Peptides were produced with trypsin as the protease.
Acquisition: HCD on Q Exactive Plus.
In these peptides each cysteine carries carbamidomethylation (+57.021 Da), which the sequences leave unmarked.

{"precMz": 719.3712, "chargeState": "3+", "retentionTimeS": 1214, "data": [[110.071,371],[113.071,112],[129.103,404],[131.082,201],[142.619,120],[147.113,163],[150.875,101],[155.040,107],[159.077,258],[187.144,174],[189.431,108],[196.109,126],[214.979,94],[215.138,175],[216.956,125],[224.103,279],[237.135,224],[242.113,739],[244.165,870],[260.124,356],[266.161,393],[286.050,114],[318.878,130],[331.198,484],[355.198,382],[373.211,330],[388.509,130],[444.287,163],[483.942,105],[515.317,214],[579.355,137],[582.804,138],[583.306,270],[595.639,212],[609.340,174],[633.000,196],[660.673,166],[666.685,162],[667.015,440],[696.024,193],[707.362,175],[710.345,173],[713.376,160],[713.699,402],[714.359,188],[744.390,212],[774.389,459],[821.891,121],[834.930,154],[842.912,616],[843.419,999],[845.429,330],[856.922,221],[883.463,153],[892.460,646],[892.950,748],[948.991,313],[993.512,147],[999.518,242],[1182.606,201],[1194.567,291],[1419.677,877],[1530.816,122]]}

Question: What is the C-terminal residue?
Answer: Lysine (K).

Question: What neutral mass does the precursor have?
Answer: By the relation M = (m/z − 1.00728) × 3, M is 2155.092 Da.

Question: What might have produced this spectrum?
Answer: {"ASTLVHKPQSDFTNDALSPK": 0.99}

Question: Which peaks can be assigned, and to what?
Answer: 147.113 = y1, 244.165 = y2, 331.198 = y3, 444.287 = y4, 515.317 = y5, 744.390 = y7, 845.429 = y8, 1194.567 = y11, 1419.677 = y13, 710.345 = y13^2, 774.389 = y14^2, 842.912 = y15^2, 892.460 = y16^2, 948.991 = y17^2, 633.000 = y17^3, 999.518 = y18^2, 666.685 = y18^3, 159.077 = b2, 260.124 = b3, 373.211 = b4, 609.340 = b6, 582.804 = b11^2, 856.922 = b16^2, 129.103 = y1-H2O, 883.463 = y16-H2O^2, 242.113 = b3-H2O, 355.198 = b4-H2O, 131.082 = a2, 713.376 = precursor-H2O^3, 713.699 = precursor-NH3^3, 187.144 = internal TL-CO, 215.138 = internal TL, 237.135 = internal VH, 266.161 = internal HK, 110.071 = immonium H, 843.419 = y15^2+i